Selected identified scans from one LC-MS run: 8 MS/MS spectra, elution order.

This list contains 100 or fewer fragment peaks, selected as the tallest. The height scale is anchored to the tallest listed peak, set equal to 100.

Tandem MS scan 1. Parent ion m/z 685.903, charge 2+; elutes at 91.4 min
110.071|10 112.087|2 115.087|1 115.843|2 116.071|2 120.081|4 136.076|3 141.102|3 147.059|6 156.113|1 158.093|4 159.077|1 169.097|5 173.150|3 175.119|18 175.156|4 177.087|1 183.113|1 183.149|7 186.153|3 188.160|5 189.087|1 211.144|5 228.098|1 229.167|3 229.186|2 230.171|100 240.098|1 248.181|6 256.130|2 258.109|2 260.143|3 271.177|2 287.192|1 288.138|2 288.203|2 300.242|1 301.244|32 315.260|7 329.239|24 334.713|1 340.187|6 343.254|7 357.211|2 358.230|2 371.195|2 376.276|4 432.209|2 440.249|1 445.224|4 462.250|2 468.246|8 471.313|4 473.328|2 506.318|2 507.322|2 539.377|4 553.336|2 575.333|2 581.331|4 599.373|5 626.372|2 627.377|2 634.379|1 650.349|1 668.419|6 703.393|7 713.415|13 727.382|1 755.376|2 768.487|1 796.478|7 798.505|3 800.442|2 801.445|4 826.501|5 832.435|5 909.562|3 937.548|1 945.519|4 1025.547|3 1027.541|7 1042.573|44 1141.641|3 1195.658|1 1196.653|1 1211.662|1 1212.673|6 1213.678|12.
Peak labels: 175.119: y1 +R; 288.203: y2 +L; 462.250: y3 +C[+71.0371]; 575.333: y4 +L; 703.393: y5 +Q; 832.435: y6 +E; 945.519: y7 +L; 1042.573: y8 +P; 329.239: b1 +[+229.1629]-V; 539.377: b3 +PL; 668.419: b4 +E; 796.478: b5 +Q; 909.562: b6 +L; 158.093: y1-NH3; 271.177: y2-NH3; 445.224: y3-NH3; 1025.547: y8-NH3; 301.244: a1; 768.487: a5; 340.187: internal-PLE; 371.195: internal-LEQ; 468.246: internal-PLEQ; 581.331: internal-PLEQL; 755.376: internal-PLEQLC[+71.0371]; 112.087: Imm-R-NH3; 230.171: tag ion
Candidate: [+229.1629]-VPLEQLC[+71.0371]LR (0.90)

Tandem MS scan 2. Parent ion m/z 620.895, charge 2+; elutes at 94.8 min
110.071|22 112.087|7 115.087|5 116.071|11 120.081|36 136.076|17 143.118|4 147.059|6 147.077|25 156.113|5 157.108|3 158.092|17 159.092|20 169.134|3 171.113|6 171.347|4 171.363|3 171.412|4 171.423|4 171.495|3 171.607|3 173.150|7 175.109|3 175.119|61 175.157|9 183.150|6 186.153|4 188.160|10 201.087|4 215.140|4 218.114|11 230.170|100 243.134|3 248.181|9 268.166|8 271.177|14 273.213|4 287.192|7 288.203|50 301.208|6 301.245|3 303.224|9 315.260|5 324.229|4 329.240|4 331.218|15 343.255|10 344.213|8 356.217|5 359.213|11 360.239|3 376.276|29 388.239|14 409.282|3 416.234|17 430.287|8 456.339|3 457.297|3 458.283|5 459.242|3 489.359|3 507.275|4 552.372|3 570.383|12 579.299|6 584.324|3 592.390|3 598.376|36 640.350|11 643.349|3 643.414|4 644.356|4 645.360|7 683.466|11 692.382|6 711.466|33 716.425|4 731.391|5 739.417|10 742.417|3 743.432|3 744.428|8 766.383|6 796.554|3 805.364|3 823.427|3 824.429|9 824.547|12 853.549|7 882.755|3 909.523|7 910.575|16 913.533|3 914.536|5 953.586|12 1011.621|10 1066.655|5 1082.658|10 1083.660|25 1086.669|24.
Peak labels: 175.119: y1 +R; 288.203: y2 +L; 643.414: y5 +LIE; 853.549: y7 +PL; 910.575: y8 +G; 331.218: b1 +(+229.16)-T; 388.239: b2 +G; 598.376: b4 +PL; 711.466: b5 +L; 824.547: b6 +I; 953.586: b7 +E; 157.108: y1-H2O; 158.092: y1-NH3; 271.177: y2-NH3; 303.224: a1; 457.297: a3; 570.383: a4; 683.466: a5; 796.554: a6; 268.166: internal-GPL; 324.229: internal-PLL; 356.217: internal-LIE; 112.087: Imm-R-NH3; 230.170: tag ion
Candidate: (+229.16)-TGPLLIELR (0.99)

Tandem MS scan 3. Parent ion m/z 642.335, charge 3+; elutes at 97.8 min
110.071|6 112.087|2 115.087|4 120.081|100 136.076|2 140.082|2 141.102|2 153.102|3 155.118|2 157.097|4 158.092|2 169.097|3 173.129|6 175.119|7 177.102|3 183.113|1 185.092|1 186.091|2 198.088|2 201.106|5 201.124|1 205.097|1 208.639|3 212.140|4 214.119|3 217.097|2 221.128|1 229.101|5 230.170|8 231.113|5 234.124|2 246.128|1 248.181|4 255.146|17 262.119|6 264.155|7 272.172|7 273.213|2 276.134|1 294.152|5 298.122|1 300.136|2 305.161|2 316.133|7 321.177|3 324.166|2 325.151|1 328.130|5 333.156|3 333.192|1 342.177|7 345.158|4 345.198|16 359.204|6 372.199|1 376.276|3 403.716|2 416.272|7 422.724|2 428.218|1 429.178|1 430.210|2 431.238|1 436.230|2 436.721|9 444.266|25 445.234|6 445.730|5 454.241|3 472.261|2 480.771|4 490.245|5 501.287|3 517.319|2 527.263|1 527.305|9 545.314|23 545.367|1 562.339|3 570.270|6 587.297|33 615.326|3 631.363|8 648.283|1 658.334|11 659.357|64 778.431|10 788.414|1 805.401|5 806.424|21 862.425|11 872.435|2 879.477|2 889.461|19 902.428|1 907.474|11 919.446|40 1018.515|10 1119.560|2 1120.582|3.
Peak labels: 175.119: y1 +R; 272.172: y2 +P; 359.204: y3 +S; 490.245: y4 +M; 587.297: y5 +P; 294.152: y5^2; 658.334: y6 +A; 805.401: y7 +F; 862.425: y8 +G; 919.446: y9 +G; 1018.515: y10 +V; 1119.560: y11 +T; 345.198: b1 +(+229.16)-D; 444.266: b2 +V; 545.314: b3 +T; 659.357: b4 +N; 806.424: b5 +F; 907.474: b6 +T; 1120.582: b9 +VGG; 158.092: y1-NH3; 255.146: y2-NH3; 342.177: y3-NH3; 570.270: y5-NH3; 527.305: b3-H2O; 788.414: b5-H2O; 889.461: b6-H2O; 416.272: a2; 517.319: a3; 631.363: a4; 778.431: a5; 879.477: a6; 141.102: internal-AP-CO; 157.097: internal-VG; 169.097: internal-AP; 173.129: internal-VT-CO; 177.102: internal-GF-CO; 183.113: internal-VT-H2O; 185.092: internal-SP; 201.106: internal-PM-CO; 201.124: internal-VT; 205.097: internal-GF; 214.119: internal-VGG; 229.101: internal-PM; 234.124: internal-NF-CO; 262.119: internal-NF; 276.134: internal-GFA; 298.122: internal-PMS-H2O; 300.136: internal-APM; 316.133: internal-PMS; 333.156: internal-GGFA; 112.087: Imm-R-NH3; 120.081: Imm-F; 230.170: tag ion
Candidate: (+229.16)-DVTNFTVGGFAPMSPR (0.99)

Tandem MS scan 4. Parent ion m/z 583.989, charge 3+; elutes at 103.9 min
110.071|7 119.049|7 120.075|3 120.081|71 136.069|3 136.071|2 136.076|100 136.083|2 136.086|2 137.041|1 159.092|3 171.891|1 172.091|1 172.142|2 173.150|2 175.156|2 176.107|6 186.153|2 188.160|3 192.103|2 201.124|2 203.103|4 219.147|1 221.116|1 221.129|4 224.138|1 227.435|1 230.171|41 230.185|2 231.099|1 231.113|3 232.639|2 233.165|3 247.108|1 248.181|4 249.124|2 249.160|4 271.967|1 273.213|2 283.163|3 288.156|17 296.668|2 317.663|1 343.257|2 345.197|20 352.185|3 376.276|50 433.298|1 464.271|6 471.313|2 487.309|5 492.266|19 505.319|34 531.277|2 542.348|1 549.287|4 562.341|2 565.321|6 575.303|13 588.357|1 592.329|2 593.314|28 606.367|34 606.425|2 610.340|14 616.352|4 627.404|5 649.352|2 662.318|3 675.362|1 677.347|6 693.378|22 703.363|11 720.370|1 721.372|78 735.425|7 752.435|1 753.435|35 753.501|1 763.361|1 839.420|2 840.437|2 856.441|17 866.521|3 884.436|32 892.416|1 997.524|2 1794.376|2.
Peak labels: 376.276: y1 +K(+229.16); 505.319: y2 +E; 606.367: y3 +T; 753.435: y4 +F; 866.521: y5 +I; 345.197: b1 +(+229.16)-D; 492.266: b2 +F; 593.314: b3 +T; 721.372: b4 +Q; 884.436: b5 +Y; 997.524: b6 +I; 487.309: y2-H2O; 588.357: y3-H2O; 735.425: y4-H2O; 575.303: b3-H2O; 703.363: b4-H2O; 464.271: a2; 565.321: a3; 693.378: a4; 856.441: a5; 203.103: internal-TE-CO; 221.129: internal-FT-CO; 231.099: internal-TE; 231.113: internal-FT-H2O; 249.124: internal-FT; 120.081: Imm-F; 136.076: Imm-Y; 230.171: tag ion
Candidate: (+229.16)-DFTQYIFTEK(+229.16) (0.99)

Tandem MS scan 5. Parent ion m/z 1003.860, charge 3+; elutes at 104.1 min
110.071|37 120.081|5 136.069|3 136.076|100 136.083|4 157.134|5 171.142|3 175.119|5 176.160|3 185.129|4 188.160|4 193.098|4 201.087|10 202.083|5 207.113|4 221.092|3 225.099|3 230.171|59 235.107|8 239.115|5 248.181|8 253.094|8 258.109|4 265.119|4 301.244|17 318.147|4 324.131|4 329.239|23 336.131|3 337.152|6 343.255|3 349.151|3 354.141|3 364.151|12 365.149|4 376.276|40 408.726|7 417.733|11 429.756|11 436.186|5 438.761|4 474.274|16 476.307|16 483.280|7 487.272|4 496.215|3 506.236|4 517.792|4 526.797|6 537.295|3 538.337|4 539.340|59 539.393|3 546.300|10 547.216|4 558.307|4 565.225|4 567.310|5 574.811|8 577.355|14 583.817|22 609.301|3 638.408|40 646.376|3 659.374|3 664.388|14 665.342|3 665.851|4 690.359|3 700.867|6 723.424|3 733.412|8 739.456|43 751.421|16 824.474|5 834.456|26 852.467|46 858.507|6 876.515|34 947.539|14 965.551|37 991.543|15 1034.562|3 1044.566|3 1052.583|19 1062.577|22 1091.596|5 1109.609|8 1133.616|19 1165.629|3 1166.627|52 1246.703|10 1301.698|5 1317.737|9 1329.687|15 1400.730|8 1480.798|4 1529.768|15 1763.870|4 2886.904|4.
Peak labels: 376.276: y1 +K(+229.16); 539.340: y2 +Y; 638.408: y3 +V; 739.456: y4 +T; 876.515: y5 +H; 438.761: y5^2; 991.543: y6 +D; 1062.577: y7 +A; 1133.616: y8 +A; 567.310: y8^2; 1246.703: y9 +L; 1317.737: y10 +A; 659.374: y10^2; 1480.798: y11 +Y; 329.239: b1 +(+229.16)-V; 476.307: b2 +F; 577.355: b3 +T; 664.388: b4 +S; 751.421: b5 +S; 852.467: b6 +T; 965.551: b7 +I; 1052.583: b8 +S; 1109.609: b9 +G; 1166.627: b10 +G; 1329.687: b11 +Y; 1400.730: b12 +A; 1529.768: b13 +E; 1763.870: b15 +YA; 858.507: y5-H2O; 429.756: y5-H2O^2; 487.272: y6-H2O^2; 1044.566: y7-H2O; 558.307: y8-H2O^2; 646.376: b4-H2O; 733.412: b5-H2O; 834.456: b6-H2O; 947.539: b7-H2O; 1091.596: b9-H2O; 301.244: a1; 723.424: a5; 824.474: a6; 1301.698: a11; 157.134: internal-AL-CO; 185.129: internal-AL; 193.098: internal-GY-CO; 201.087: internal-AE; 202.083: internal-SGG; 207.113: internal-YA-CO; 221.092: internal-GY; 225.099: internal-DH-CO; 235.107: internal-YA; 239.115: internal-HT; 253.094: internal-DH; 258.109: internal-AAD; 324.131: internal-ADH; 336.131: internal-DHT-H2O; 349.151: internal-GGYA; 354.141: internal-DHT; 364.151: internal-YAE; 110.071: Imm-H; 120.081: Imm-F; 136.076: Imm-Y; 230.171: tag ion
Candidate: (+229.16)-VFTSSTISGGYAEYALAADHTVYK(+229.16) (0.99)

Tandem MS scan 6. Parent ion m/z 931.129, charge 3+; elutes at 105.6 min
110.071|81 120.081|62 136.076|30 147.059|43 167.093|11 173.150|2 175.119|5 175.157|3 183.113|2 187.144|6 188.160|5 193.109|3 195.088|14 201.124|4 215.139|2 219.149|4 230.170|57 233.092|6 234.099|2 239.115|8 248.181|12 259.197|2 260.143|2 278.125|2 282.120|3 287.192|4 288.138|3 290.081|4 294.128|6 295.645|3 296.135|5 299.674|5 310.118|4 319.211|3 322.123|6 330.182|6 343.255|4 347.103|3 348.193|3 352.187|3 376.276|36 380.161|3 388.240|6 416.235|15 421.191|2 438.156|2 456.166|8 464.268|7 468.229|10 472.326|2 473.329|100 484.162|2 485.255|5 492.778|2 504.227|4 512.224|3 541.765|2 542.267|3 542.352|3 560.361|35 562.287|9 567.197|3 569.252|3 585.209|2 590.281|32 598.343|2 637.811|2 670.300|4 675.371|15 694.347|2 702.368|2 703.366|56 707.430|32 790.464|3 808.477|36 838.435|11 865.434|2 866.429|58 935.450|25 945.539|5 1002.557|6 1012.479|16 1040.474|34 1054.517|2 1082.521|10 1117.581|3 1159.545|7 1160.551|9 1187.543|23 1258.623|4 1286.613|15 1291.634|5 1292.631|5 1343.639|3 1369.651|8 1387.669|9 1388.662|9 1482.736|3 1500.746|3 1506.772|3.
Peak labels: 376.276: y1 +K[+229.1629]; 473.329: y2 +P; 560.361: y3 +S; 707.430: y4 +F; 808.477: y5 +T; 945.539: y6 +H; 1002.557: y7 +G; 1117.581: y8 +D; 1291.634: y9 +C[+71.0371]; 287.192: b1 +[+229.1629]-G; 416.235: b2 +E; 590.281: b3 +C[+71.0371]; 703.366: b4 +L; 866.429: b5 +Y; 1040.474: b6 +C[+71.0371]; 1187.543: b7 +F; 1286.613: b8 +V; 1387.669: b9 +T; 1500.746: b10 +L; 542.352: y3-H2O; 790.464: y5-H2O; 464.268: y6-H2O^2; 492.778: y7-H2O^2; 637.811: y9-NH3^2; 694.347: y10-NH3^2; 1369.651: b9-H2O; 1482.736: b10-H2O; 259.197: a1; 388.240: a2; 562.287: a3; 675.371: a4; 838.435: a5; 1012.479: a6; 1159.545: a7; 1258.623: a8; 167.093: internal-GH-CO; 183.113: internal-VT-H2O; 187.144: internal-TL-CO; 195.088: internal-GH; 201.124: internal-VT; 215.139: internal-TL; 239.115: internal-HT; 260.143: internal-C[+71.0371]L-CO; 278.125: internal-GHT-H2O; 288.138: internal-C[+71.0371]L; 290.081: internal-C[+71.0371]D; 294.128: internal-C[+71.0371]F-CO; 296.135: internal-GHT; 310.118: internal-DGH; 322.123: internal-C[+71.0371]F; 330.182: internal-FVT-H2O; 347.103: internal-C[+71.0371]DG; 348.193: internal-FVT; 421.191: internal-C[+71.0371]FV; 484.162: internal-C[+71.0371]DGH; 110.071: Imm-H; 120.081: Imm-F; 136.076: Imm-Y; 230.170: tag ion; 1160.551: a7 13C; 1292.631: y9 13C; 1388.662: b9 13C
Candidate: [+229.1629]-GEC[+71.0371]LYC[+71.0371]FVTLC[+71.0371]DGHTFSPK[+229.1629] (0.90)

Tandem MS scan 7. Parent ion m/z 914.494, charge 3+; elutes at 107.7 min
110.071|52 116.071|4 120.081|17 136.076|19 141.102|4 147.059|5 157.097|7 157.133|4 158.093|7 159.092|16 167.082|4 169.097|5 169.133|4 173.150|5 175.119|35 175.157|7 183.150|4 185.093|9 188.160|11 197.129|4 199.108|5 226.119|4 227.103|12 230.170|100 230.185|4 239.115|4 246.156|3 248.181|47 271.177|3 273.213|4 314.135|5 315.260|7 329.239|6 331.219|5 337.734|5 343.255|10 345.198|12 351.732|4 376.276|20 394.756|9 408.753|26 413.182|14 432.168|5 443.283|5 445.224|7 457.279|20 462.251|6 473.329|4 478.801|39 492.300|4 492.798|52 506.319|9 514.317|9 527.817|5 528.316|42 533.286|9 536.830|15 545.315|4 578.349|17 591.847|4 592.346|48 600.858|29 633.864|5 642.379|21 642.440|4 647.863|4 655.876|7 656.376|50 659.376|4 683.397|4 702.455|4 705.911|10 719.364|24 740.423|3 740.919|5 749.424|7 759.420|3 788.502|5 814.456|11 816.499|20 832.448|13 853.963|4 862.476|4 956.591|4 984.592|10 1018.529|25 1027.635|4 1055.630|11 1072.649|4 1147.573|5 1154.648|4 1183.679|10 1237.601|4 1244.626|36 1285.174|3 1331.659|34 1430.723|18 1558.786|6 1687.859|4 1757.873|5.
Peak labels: 175.119: y1 +R; 462.251: y3 +C[+71.0371]I; 533.286: y4 +A; 719.364: y5 +W; 832.448: y6 +I; 1018.529: y7 +W; 1147.573: y8 +E; 1244.626: y9 +P; 1331.659: y10 +S; 1430.723: y11 +V; 1558.786: y12 +Q; 1757.873: y14 +AQ; 345.198: b1 +[+229.1629]-D; 702.455: b2 +K[+229.1629]; 351.732: b2^2; 816.499: b3 +N; 408.753: b3^2; 457.279: b4^2 +P; 984.592: b5 +A; 492.798: b5^2; 1055.630: b6 +A; 528.316: b6^2; 1183.679: b7 +Q; 592.346: b7^2; 656.376: b8^2 +Q; 705.911: b9^2 +V; 749.424: b10^2 +S; 862.476: b12^2 +PE; 158.093: y1-NH3; 271.177: y2-NH3; 445.224: y3-NH3; 647.863: b8-NH3^2; 740.423: b10-H2O^2; 740.919: b10-NH3^2; 853.963: b12-NH3^2; 788.502: a3; 956.591: a5; 1027.635: a6; 141.102: internal-PA-CO; 157.097: internal-SP-CO; 167.082: internal-SP-H2O; 169.097: internal-PA; 185.093: internal-SP; 199.108: internal-PE-CO; 227.103: internal-PE; 314.135: internal-SPE; 413.182: internal-PEW; 432.168: internal-WAC[+71.0371]; 159.092: Imm-W; 230.170: tag ion
Candidate: [+229.1629]-DK[+229.1629]NPAAQQVSPEWIWAC[+71.0371]IR (0.90)

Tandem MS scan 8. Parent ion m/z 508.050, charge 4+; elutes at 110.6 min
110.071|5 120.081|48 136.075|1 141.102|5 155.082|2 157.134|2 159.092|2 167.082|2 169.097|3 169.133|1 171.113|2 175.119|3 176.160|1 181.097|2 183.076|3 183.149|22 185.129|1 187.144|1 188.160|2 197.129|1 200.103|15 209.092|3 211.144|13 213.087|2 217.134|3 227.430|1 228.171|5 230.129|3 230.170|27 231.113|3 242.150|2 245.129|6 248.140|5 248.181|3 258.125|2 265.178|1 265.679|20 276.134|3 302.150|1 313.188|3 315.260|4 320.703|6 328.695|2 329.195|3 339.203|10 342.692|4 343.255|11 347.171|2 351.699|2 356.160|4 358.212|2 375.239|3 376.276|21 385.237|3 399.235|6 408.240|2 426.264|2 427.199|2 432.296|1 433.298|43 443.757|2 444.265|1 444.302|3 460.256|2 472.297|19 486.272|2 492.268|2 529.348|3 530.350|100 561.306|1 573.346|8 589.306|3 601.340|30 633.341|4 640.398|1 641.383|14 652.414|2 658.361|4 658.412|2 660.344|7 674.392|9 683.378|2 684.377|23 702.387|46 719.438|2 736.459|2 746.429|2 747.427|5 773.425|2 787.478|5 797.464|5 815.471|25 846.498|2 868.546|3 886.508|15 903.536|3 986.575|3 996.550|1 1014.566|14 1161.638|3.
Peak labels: 376.276: y1 +K(+229.16); 433.298: y2 +G; 530.350: y3 +P; 265.679: y3^2; 658.412: y4 +Q; 868.546: y6 +PL; 343.255: b1 +(+229.16)-L; 472.297: b2 +E; 601.340: b3 +E; 702.387: b4 +T; 815.471: b5 +L; 886.508: b6 +A; 1014.566: b7 +Q; 1161.638: b8 +F; 640.398: y4-H2O; 641.383: y4-NH3; 426.264: y6-NH3^2; 684.377: b4-H2O; 797.464: b5-H2O; 996.550: b7-H2O; 315.260: a1; 444.302: a2; 573.346: a3; 674.392: a4; 787.478: a5; 986.575: a7; 155.082: internal-PG; 157.134: internal-LA-CO; 183.149: internal-PL-CO; 185.129: internal-LA; 200.103: internal-AQ; 211.144: internal-PL; 217.134: internal-FP-CO; 242.150: internal-LQ; 245.129: internal-FP; 248.140: internal-QF-CO; 276.134: internal-QF; 313.188: internal-LAQ; 339.203: internal-PLQ; 347.171: internal-AQF; 358.212: internal-FPL; 460.256: internal-LAQF; 486.272: internal-QFPL; 120.081: Imm-F; 230.170: tag ion
Candidate: (+229.16)-LEETLAQFPLQPGK(+229.16) (0.99)

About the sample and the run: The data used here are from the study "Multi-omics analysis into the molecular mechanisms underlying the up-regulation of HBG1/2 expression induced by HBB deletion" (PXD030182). Derived from Homo sapiens. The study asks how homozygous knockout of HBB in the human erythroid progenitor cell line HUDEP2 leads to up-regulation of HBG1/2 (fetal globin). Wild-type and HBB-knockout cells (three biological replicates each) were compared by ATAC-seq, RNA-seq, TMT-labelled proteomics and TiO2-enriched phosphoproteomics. FASP trypsin digestion, 6-plex TMT labelling, HPLC peptide fractionation, TiO2 phosphopeptide enrichment; nano-LC (EASY-nLC 1000) C18 gradient with formic acid/acetonitrile, Orbitrap Exploris 480, DDA top-15 HCD. Sample details: strain: HUDEP2; material: cells; mixed conditions: wild type and HBB knockout. The peptides come from proteins digested with trypsin. The fragmentation method was HCD.